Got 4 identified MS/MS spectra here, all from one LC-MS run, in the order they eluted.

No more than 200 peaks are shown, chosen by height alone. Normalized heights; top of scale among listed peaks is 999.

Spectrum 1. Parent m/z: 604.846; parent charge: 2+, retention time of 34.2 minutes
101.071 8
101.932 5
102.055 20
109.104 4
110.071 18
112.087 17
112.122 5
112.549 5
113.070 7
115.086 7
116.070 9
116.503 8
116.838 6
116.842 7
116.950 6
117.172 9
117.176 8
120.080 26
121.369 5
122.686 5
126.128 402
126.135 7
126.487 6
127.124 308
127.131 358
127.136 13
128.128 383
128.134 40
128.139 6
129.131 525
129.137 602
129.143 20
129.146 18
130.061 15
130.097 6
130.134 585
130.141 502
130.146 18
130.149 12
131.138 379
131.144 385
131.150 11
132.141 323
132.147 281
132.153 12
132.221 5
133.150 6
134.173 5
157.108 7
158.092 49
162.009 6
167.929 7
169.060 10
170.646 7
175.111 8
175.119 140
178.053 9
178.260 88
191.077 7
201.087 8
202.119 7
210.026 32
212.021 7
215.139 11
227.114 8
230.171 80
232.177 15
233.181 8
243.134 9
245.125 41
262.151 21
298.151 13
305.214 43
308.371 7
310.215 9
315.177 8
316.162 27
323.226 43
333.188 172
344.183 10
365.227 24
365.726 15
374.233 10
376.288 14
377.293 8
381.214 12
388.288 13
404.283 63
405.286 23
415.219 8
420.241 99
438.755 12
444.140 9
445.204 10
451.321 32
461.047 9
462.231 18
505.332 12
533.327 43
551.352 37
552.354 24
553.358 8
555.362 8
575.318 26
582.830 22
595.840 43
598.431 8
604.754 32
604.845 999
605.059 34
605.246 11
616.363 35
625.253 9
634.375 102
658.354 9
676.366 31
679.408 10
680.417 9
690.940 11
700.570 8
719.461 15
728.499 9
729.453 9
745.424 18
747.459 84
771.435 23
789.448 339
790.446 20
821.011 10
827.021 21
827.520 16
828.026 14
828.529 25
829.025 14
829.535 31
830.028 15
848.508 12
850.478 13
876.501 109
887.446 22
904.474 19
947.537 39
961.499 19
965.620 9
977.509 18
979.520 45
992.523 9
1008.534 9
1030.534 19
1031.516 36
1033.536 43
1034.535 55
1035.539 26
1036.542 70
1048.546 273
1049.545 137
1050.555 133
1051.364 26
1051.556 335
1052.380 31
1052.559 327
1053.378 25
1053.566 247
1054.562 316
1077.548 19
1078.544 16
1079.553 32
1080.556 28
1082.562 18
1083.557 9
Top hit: [+304.2071]-DITLEASR
Est. probability: 0.99
Interpreted peaks:
* 102.055 = imm. E
* 112.087 = imm. R-NH3
* 126.128 = reporter ion
* 126.135 = reporter ion
* 127.124 = reporter ion
* 127.131 = reporter ion
* 127.136 = reporter ion
* 128.128 = reporter ion
* 128.134 = reporter ion
* 128.139 = reporter ion
* 129.131 = reporter ion
* 129.137 = reporter ion
* 129.143 = reporter ion
* 129.146 = reporter ion
* 130.134 = reporter ion
* 130.141 = reporter ion
* 130.146 = reporter ion
* 131.138 = reporter ion
* 131.144 = reporter ion
* 131.150 = reporter ion
* 132.141 = reporter ion
* 132.147 = reporter ion
* 132.153 = reporter ion
* 133.150 = reporter ion
* 157.108 = y1-H2O
* 158.092 = y1-NH3
* 175.119 = y1
* 245.125 = y2-NH3
* 262.151 = y2
* 305.214 = cleaved tag
* 315.177 = y3-H2O
* 316.162 = y3-NH3
* 333.188 = y3
* 344.183 = int(TLE)
* 415.219 = int(TLEA)
* 420.241 = b1
* 445.204 = y4-NH3
* 462.231 = y4
* 505.332 = a2
* 533.327 = b2
* 575.318 = y5
* 595.840 = prec-H2O^2
* 604.845 = prec^2
* 616.363 = b3-H2O
* 634.375 = b3
* 658.354 = y6-H2O
* 676.366 = y6
* 719.461 = a4
* 729.453 = b4-H2O
* 747.459 = b4
* 771.435 = y7-H2O
* 789.448 = y7
* 790.446 = y7 13C
* 848.508 = a5
* 876.501 = b5
* 947.537 = b6

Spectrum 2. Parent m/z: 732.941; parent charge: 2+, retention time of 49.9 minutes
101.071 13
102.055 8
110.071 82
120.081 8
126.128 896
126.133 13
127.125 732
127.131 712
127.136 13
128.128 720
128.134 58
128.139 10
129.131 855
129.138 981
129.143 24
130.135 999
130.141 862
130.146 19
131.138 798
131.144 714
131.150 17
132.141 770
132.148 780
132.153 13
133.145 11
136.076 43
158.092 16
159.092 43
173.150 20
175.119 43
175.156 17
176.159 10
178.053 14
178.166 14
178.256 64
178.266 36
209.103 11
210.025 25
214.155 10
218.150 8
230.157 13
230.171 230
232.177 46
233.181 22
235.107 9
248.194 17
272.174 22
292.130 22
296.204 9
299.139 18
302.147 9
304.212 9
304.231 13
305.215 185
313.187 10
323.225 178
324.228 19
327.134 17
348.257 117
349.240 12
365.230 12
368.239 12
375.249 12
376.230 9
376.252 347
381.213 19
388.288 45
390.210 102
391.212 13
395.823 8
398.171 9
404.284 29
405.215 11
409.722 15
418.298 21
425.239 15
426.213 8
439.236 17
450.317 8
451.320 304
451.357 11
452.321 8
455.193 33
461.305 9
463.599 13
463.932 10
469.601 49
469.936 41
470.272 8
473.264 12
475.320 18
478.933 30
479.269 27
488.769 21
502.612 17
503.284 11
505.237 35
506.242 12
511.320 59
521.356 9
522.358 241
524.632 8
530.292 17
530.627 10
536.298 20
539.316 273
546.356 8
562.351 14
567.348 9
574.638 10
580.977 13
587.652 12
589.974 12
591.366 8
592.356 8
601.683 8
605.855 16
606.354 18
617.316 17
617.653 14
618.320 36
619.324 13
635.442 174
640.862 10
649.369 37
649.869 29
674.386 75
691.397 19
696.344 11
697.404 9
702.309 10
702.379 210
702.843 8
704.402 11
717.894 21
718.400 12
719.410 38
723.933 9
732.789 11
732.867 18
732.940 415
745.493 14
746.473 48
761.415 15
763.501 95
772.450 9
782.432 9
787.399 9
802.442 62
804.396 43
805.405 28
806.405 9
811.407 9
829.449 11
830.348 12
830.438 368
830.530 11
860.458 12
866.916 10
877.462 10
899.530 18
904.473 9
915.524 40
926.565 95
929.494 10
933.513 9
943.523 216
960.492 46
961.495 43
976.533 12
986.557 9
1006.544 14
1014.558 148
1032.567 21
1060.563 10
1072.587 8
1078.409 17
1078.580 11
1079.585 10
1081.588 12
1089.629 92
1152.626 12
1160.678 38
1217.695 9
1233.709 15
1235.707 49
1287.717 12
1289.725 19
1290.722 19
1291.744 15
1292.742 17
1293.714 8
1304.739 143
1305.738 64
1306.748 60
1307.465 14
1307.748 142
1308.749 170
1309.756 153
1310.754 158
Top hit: [+304.2071]-AYYQLAK[+304.2071]
Est. probability: 0.99
Interpreted peaks:
* 101.071 = imm. Q
* 126.128 = reporter ion
* 126.133 = reporter ion
* 127.125 = reporter ion
* 127.131 = reporter ion
* 127.136 = reporter ion
* 128.128 = reporter ion
* 128.134 = reporter ion
* 128.139 = reporter ion
* 129.131 = reporter ion
* 129.138 = reporter ion
* 129.143 = reporter ion
* 130.135 = reporter ion
* 130.141 = reporter ion
* 130.146 = reporter ion
* 131.138 = reporter ion
* 131.144 = reporter ion
* 131.150 = reporter ion
* 132.141 = reporter ion
* 132.148 = reporter ion
* 132.153 = reporter ion
* 133.145 = reporter ion
* 136.076 = imm. Y
* 292.130 = int(YQ)
* 299.139 = int(YY-CO)
* 305.215 = cleaved tag
* 313.187 = int(QLA)
* 327.134 = int(YY)
* 348.257 = a1
* 376.252 = b1
* 405.215 = int(YQL)
* 451.320 = y1
* 452.321 = y1 13C
* 455.193 = int(YYQ)
* 511.320 = a2
* 522.358 = y2
* 539.316 = b2
* 635.442 = y3
* 674.386 = a3
* 702.379 = b3
* 723.933 = prec-H2O^2
* 732.940 = prec^2
* 745.493 = y4-H2O
* 746.473 = y4-NH3
* 763.501 = y4
* 802.442 = a4
* 830.438 = b4
* 915.524 = a5
* 926.565 = y5
* 943.523 = b5
* 1014.558 = b6
* 1089.629 = y6

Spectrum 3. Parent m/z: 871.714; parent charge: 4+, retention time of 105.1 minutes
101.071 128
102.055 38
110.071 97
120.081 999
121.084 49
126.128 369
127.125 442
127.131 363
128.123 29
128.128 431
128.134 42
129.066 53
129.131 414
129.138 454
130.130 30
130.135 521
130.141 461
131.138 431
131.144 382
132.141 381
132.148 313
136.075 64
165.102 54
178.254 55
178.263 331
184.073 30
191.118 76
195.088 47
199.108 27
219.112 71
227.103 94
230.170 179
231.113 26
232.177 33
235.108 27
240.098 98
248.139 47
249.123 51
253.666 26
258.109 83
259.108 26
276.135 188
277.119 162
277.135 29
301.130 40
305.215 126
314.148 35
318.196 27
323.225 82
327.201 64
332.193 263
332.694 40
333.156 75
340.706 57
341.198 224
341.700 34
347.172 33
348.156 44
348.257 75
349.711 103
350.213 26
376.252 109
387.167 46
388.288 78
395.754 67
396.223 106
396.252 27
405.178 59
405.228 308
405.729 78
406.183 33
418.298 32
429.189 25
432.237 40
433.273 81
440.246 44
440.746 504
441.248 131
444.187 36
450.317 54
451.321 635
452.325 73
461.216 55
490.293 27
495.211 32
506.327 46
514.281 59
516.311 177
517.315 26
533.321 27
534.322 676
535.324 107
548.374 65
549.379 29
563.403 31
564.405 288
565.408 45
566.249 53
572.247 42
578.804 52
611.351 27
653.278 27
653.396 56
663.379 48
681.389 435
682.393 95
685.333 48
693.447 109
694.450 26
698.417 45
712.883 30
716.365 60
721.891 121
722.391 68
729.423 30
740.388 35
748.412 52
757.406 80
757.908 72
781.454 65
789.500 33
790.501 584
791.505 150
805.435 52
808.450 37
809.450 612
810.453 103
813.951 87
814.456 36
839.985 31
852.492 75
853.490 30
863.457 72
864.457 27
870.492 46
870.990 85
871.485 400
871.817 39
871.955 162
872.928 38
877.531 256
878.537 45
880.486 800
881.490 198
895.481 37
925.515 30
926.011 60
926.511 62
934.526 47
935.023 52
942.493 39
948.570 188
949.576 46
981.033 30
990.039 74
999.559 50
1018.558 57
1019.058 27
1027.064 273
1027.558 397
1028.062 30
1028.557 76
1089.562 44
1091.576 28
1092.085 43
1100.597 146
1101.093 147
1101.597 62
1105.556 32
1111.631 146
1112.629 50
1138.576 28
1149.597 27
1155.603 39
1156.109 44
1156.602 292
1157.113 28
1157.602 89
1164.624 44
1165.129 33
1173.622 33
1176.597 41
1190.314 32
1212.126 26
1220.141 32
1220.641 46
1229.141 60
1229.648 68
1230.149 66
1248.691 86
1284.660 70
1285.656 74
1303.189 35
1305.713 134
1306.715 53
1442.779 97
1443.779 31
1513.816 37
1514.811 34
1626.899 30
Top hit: [+304.2071]-AGTFQAFEQFGQQLLAHGHYASPEIK[+304.2071]
Est. probability: 0.99
Interpreted peaks:
* 101.071 = imm. Q
* 102.055 = imm. E
* 110.071 = imm. H
* 120.081 = imm. F
* 121.084 = imm. F 13C
* 126.128 = reporter ion
* 127.125 = reporter ion
* 127.131 = reporter ion
* 128.123 = reporter ion
* 128.128 = reporter ion
* 128.134 = reporter ion
* 129.131 = reporter ion
* 129.138 = reporter ion
* 130.130 = reporter ion
* 130.135 = reporter ion
* 130.141 = reporter ion
* 131.138 = reporter ion
* 131.144 = reporter ion
* 132.141 = reporter ion
* 132.148 = reporter ion
* 136.075 = imm. Y
* 191.118 = int(AF-CO)
* 195.088 = int(HG)
* 199.108 = int(PE-CO)
* 219.112 = int(AF)
* 227.103 = int(PE)
* 231.113 = int(TF-H2O)
* 235.108 = int(YA)
* 240.098 = int(EQ-H2O)
* 248.139 = int(FQ-CO)
* 249.123 = int(TF)
* 258.109 = int(EQ)
* 259.108 = int(FE-H2O)
* 276.135 = int(FQ)
* 277.119 = int(FE)
* 277.135 = int(FQ) 13C
* 301.130 = int(HY)
* 305.215 = cleaved tag
* 314.148 = int(GQQ)
* 333.156 = int(QFG)
* 347.172 = int(FQA)
* 348.156 = int(AFE)
* 348.257 = a1
* 376.252 = b1
* 387.167 = int(FEQ-H2O)
* 395.754 = y4^2
* 396.252 = y4^2 13C
* 405.178 = int(FEQ)
* 406.183 = int(FEQ) 13C
* 429.189 = int(GHYA)
* 433.273 = b2
* 451.321 = y1
* 452.325 = y1 13C
* 461.216 = int(QFGQ)
* 495.211 = int(HGHY)
* 506.327 = a3
* 516.311 = b3-H2O
* 517.315 = b3-H2O 13C
* 534.322 = b3
* 535.324 = b3 13C
* 564.405 = y2
* 565.408 = y2 13C
* 653.396 = a4
* 663.379 = b4-H2O
* 681.389 = b4
* 682.393 = b4 13C
* 693.447 = y3
* 694.450 = y3 13C
* 712.883 = y10-H2O^2
* 721.891 = y10^2
* 722.391 = y10^2 13C
* 757.406 = y11^2
* 757.908 = y11^2 13C
* 781.454 = a5
* 790.501 = y4
* 791.505 = y4 13C
* 805.435 = y12-NH3^2
* 809.450 = b5
* 810.453 = b5 13C
* 813.951 = y12^2
* 814.456 = y12^2 13C
* 852.492 = a6
* 853.490 = a6 13C
* 863.457 = b6-NH3
* 864.457 = b6-NH3 13C
* 877.531 = y5
* 878.537 = y5 13C
* 880.486 = b6
* 881.490 = b6 13C
* 925.515 = y14-H2O^2
* 926.011 = y14-NH3^2
* 926.511 = y14-NH3^2 13C
* 934.526 = y14^2
* 935.023 = y14^2 13C
* 948.570 = y6
* 949.576 = y6 13C
* 990.039 = y15-NH3^2
* 999.559 = a7
* 1018.558 = y16-NH3^2
* 1019.058 = y16-NH3^2 13C
* 1027.064 = y16^2
* 1027.558 = b7
* 1028.557 = b7 13C
* 1092.085 = y17-NH3^2
* 1100.597 = y17^2
* 1101.093 = y17^2 13C
* 1101.597 = y17^2 13C2
* 1111.631 = y7
* 1112.629 = y7 13C
* 1156.602 = b8
* 1157.602 = b8 13C
* 1164.624 = y18^2
* 1165.129 = y18^2 13C
* 1220.141 = y19-H2O^2
* 1220.641 = y19-H2O^2 13C
* 1229.141 = y19^2
* 1229.648 = y19^2 13C
* 1230.149 = y19^2 13C2
* 1248.691 = y8
* 1284.660 = b9
* 1285.656 = b9 13C
* 1305.713 = y9
* 1306.715 = y9 13C
* 1442.779 = y10
* 1443.779 = y10 13C
* 1513.816 = y11
* 1514.811 = y11 13C
* 1626.899 = y12

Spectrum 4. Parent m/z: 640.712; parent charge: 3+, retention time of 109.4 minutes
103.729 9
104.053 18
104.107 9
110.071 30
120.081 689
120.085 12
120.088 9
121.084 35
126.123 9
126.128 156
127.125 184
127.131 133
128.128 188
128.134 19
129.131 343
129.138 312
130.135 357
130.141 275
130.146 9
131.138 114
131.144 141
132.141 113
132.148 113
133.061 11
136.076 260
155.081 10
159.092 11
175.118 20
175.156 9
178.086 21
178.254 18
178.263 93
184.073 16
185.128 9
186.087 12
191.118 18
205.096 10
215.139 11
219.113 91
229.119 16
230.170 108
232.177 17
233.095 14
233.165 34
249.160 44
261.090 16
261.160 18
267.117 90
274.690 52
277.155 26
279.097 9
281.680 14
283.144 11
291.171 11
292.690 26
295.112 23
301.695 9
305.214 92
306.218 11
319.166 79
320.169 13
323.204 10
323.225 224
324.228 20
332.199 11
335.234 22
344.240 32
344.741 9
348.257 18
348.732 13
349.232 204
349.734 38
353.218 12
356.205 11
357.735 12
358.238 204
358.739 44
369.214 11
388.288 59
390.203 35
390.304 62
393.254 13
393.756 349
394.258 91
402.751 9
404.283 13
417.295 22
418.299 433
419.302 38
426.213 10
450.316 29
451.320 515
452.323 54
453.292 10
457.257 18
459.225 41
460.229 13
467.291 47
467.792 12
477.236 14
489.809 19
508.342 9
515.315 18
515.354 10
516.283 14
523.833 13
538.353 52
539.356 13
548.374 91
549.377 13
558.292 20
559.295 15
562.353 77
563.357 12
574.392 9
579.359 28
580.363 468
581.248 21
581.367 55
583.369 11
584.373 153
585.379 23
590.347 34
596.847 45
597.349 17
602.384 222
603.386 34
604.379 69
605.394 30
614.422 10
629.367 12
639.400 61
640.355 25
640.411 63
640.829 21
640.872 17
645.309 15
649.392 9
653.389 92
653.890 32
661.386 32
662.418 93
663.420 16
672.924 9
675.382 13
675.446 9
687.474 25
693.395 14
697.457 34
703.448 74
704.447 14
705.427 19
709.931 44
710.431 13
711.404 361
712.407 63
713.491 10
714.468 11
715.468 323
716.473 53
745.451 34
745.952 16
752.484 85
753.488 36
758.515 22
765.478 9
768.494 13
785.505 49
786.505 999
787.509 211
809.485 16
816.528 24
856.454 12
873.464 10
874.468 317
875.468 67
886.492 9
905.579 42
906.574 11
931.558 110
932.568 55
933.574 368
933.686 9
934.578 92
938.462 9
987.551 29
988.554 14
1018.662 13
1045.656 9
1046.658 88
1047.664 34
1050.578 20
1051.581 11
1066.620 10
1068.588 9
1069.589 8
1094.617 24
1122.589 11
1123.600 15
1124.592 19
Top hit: [+304.2071]-LPSLAFLYMEK[+304.2071]
Est. probability: 0.99
Interpreted peaks:
* 104.053 = imm. M
* 120.081 = imm. F
* 121.084 = imm. F 13C
* 126.123 = reporter ion
* 126.128 = reporter ion
* 127.125 = reporter ion
* 127.131 = reporter ion
* 128.128 = reporter ion
* 128.134 = reporter ion
* 129.131 = reporter ion
* 129.138 = reporter ion
* 130.135 = reporter ion
* 130.141 = reporter ion
* 130.146 = reporter ion
* 131.138 = reporter ion
* 131.144 = reporter ion
* 132.141 = reporter ion
* 132.148 = reporter ion
* 136.076 = imm. Y
* 185.128 = int(LA)
* 191.118 = int(AF-CO)
* 219.113 = int(AF)
* 233.095 = int(ME-CO)
* 233.165 = int(FL-CO)
* 249.160 = int(LY-CO)
* 261.090 = int(ME)
* 261.160 = int(FL)
* 267.117 = int(YM-CO)
* 277.155 = int(LY)
* 281.680 = y2-H2O^2
* 295.112 = int(YM)
* 305.214 = cleaved tag
* 306.218 = cleaved tag 13C
* 332.199 = int(LAF)
* 356.205 = y3^2
* 369.214 = int(PSLA)
* 390.304 = a1
* 418.299 = b1
* 419.302 = b1 13C
* 451.320 = y1
* 452.323 = y1 13C
* 515.354 = b2
* 516.283 = int(PSLAF)
* 562.353 = y2-H2O
* 563.357 = y2-H2O 13C
* 574.392 = a3
* 580.363 = y2
* 581.367 = y2 13C
* 584.373 = b3-H2O
* 585.379 = b3-H2O 13C
* 602.384 = b3
* 603.386 = b3 13C
* 629.367 = int(PSLAFL)
* 687.474 = a4
* 693.395 = y3-H2O
* 697.457 = b4-H2O
* 711.404 = y3
* 712.407 = y3 13C
* 715.468 = b4
* 716.473 = b4 13C
* 758.515 = a5
* 768.494 = b5-H2O
* 786.505 = b5
* 787.509 = b5 13C
* 856.454 = y4-H2O
* 874.468 = y4
* 875.468 = y4 13C
* 905.579 = a6
* 933.574 = b6
* 934.578 = b6 13C
* 987.551 = y5
* 988.554 = y5 13C
* 1018.662 = a7
* 1046.658 = b7
* 1047.664 = b7 13C

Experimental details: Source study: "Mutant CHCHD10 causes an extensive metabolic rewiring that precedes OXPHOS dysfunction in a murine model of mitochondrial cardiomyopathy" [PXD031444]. Sample from Mus musculus. Enzymatic digestion was performed using trypsin. Fragmentation: HCD; instrument: Orbitrap Fusion Lumos.